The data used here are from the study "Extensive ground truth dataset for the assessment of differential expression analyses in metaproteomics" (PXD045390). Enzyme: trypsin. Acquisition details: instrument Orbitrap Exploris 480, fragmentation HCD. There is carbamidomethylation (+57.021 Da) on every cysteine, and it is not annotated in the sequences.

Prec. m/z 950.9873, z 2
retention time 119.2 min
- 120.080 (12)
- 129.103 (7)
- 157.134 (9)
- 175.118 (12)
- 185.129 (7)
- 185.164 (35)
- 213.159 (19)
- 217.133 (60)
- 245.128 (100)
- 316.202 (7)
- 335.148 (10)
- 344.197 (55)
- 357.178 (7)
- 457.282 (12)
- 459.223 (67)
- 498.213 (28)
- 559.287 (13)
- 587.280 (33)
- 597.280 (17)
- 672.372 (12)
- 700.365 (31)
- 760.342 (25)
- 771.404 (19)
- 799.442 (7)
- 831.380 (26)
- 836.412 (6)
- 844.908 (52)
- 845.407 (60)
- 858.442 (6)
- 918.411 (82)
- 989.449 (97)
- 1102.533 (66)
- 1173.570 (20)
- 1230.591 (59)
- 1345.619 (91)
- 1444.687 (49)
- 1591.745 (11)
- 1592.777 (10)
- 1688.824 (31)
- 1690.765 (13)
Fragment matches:
- 175.118: y1+ +R
- 335.148: y2+ +C
- 498.213: y3+ +Y
- 597.280: y4+ +V
- 760.342: y5+ +Y
- 831.380: y6+ +A
- 918.411: y7+ +S
- 989.449: y8+ +A
- 1102.533: y9+ +L
- 1173.570: y10+ +A
- 1230.591: y11+ +G
- 1345.619: y12+ +D
- 1444.687: y13+ +V
- 1591.745: y14+ +F
- 844.908: y15++ +P
- 213.159: b2+ +IV
- 457.282: b4+ +PF
- 185.164: a2+
- 157.134: int AL-CO
- 185.129: int AL
- 217.133: int PF-CO
- 245.128: int PF
- 344.197: int VPF
- 357.178: int DGAL
- 459.223: int PFVD
- 587.280: int PFVDGA
- 120.080: Imm-F
- 845.407: y15++ iso1
Assignment: IVPFVDGALASAYVYCR - near certain
Calculated monoisotopic mass: 1899.9553 Da; Share of listed intensity explained: 87%; Cleavages seen: 15 of 16; Neutral mass: 1899.960 Da; Order taken from the database: I1-V2